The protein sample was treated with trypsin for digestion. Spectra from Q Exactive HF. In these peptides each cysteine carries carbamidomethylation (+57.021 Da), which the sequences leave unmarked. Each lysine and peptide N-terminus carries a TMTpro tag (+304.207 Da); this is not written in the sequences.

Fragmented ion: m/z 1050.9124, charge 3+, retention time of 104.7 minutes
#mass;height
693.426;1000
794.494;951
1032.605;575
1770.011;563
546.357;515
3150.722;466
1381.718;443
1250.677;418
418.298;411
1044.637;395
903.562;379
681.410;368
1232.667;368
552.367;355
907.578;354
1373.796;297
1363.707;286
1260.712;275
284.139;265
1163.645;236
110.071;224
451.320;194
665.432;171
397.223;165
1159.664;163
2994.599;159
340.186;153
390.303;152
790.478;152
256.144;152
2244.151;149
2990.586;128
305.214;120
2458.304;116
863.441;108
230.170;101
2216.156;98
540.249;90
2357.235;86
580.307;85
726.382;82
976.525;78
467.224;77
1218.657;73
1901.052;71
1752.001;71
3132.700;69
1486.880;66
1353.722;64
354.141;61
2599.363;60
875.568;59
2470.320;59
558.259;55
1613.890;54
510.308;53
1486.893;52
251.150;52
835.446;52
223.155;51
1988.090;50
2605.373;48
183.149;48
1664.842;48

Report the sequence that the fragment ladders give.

Given a precursor m/z of 1050.9124 and a charge of 3+, the neutral mass equals 3149.715 Da.

y ladder, read from the C-terminal end, beginning with water plus a proton (19.018):
y1 451.320: +432.302 = K(+304.21)
y2 552.367: +101.047 = T
y3 681.410: +129.043 = E
y4 794.494: +113.084 = L/I
y5 907.578: +113.084 = L/I
y6 1044.637: +137.059 = H
y7 1159.664: +115.027 = D
y8 1260.712: +101.048 = T
y9 1373.796: +113.084 = L/I
y10 1486.880: +113.084 = L/I
y12 1770.011: +283.131 = a gap that may be P + W (this step gives no order)
y13 1901.052: +131.041 = M
y14 1988.090: +87.038 = S
y 2458.304: +470.214 = an unassigned stretch
y 2605.373: +147.069 = F
Difference between MH+ and the last y ion: 545.35 = a gap that may be L/I + Q, after taking off the terminal +304.21 (this step gives no order)

In the b series, reading runs from the N-terminus and begins at a proton (1.007):
b1 418.298: +417.291 = L/I with the terminal +304.21
b2 546.357: +128.059 = Q
b3 693.426: +147.069 = F
b4 790.478: +97.052 = P
b5 903.562: +113.084 = L/I
b6 1032.605: +129.043 = E
b7 1163.645: +131.040 = M
b8 1250.677: +87.032 = S
b9 1381.718: +131.041 = M
b11 1664.842: +283.124 = a gap that may be P + W (this step gives no order)
b 2244.151: +579.309 = an unassigned stretch
b 2357.235: +113.084 = L/I
b 2470.320: +113.085 = L/I
b 2599.363: +129.043 = E
Last b ion to whole peptide (MH+, less water): 533.35 = a gap that may be K(+304.21) + T (this step gives no order)

Together the steps give LQFPLEMSM[gap 283.124]LLTDHLLETK, with each open stretch written as its mass. L stands for leucine or isoleucine, which have the same mass.

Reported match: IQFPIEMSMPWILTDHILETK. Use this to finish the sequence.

PW weighs 283.132, for the gap of 283.124.
Total: 3149.715 Da calculated, 3149.715 Da from the precursor.

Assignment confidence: secure, 99%
Annotated peaks: y1 at 451.320; y2 at 552.367; y3 at 681.410; y4 at 794.494; y5 at 907.578; y6 at 1044.637; y7 at 1159.664; y8 at 1260.712; y9 at 1373.796; y10 at 1486.880; y12 at 1770.011; y13 at 1901.052; y14 at 1988.090; y18 at 2458.304; y19 at 2605.373; b1 at 418.298; b2 at 546.357; b3 at 693.426; b4 at 790.478; b5 at 903.562; b6 at 1032.605; b7 at 1163.645; b8 at 1250.677; b9 at 1381.718; b11 at 1664.842; b16 at 2244.151; b17 at 2357.235; b18 at 2470.320; b19 at 2599.363; y12-H2O at 1752.001; b8-H2O at 1232.667; b9-H2O at 1363.707; a1 at 390.303; a3 at 665.432; a5 at 875.568; a9 at 1353.722; a16 at 2216.156; precursor at 3150.722; internal HI-CO at 223.155; internal HI at 251.150; internal PW-CO at 256.144; internal PW at 284.139; internal PIE at 340.186; internal TDH at 354.141; internal PWI at 397.223; internal LTDH at 467.224; internal PWIL at 510.308; internal PIEMS at 558.259; internal PWILTD at 726.382; immonium H at 110.071; tag ion at 305.214